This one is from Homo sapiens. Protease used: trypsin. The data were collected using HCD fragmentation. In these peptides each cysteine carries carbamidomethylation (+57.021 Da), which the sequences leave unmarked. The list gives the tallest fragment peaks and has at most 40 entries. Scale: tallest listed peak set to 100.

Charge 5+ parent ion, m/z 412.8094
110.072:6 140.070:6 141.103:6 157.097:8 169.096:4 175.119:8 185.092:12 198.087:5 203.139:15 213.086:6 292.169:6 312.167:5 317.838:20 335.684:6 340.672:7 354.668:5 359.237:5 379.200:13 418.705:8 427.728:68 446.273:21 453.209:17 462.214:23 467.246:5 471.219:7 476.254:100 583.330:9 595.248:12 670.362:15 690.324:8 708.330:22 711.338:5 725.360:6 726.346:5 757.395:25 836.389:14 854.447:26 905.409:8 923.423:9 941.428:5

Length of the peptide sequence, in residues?
20 residues.

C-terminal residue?
Arginine [R].

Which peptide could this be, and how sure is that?
1. ETGSHTLQSPAPPSSHSLAR (99%)

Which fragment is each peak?
y1+ +R 175.119 | y3+ +LA 359.237 | y4+ +S 446.273 | y5+ +H 583.330 | y5++ 292.169 | y6+ +S 670.362 | y6++ 335.684 | y7+ +S 757.395 | y7++ 379.200 | y8+ +P 854.447 | y8++ 427.728 | y9++ +P 476.254 | y9+++ 317.838 | b7+ 726.346 | b9+ +QS 941.428 | b9++ 471.219 | y9-H2O++ 467.246 | b2-H2O+ 213.086 | b6-H2O+ 595.248 | b7-H2O+ 708.330 | b7-H2O++ 354.668 | b8-H2O+ 836.389 | b9-H2O+ 923.423 | b9-H2O++ 462.214 | internal PA-CO 141.103 | internal SP-CO 157.097 | internal PA 169.096 | internal SP 185.092 | Imm-H 110.072

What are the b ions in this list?
b7 and b9.